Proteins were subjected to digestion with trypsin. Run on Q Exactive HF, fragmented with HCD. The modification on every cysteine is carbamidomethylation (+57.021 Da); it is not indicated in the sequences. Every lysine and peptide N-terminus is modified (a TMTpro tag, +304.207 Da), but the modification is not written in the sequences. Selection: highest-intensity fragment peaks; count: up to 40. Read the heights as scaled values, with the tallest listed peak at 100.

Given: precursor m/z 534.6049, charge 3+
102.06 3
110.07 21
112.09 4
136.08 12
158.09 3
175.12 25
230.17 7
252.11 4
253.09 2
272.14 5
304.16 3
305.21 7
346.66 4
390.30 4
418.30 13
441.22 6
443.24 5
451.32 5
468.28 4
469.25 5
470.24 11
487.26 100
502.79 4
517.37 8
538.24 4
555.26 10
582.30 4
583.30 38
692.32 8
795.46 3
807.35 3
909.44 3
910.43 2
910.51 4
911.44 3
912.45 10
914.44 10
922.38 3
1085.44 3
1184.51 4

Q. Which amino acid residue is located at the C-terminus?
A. That is arginine (R).

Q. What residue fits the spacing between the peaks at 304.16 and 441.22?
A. The residue matching the gap of 137.06 is histidine (H), residue mass 137.06.

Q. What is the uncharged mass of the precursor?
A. Mass (neutral) 1600.793 Da, computed as (m/z − 1.00728) × 3.

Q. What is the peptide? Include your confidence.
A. IVYDDHNHER (near certain, 99%)

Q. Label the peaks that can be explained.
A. immonium E at 102.06 | immonium H at 110.07 | immonium R-17 at 112.09 | immonium Y at 136.08 | y1-17 at 158.09 | y1 at 175.12 | y2 at 304.16 | whole tag at 305.21 | y5^2 at 346.66 | a1 at 390.30 | b1 at 418.30 | y3 at 441.22 | b2 at 517.37 | y4-17 at 538.24 | y4 at 555.26 | y5 at 692.32 | b4 at 795.46 | y6 at 807.35 | y7 at 922.38 | y8 at 1085.44 | y9 at 1184.51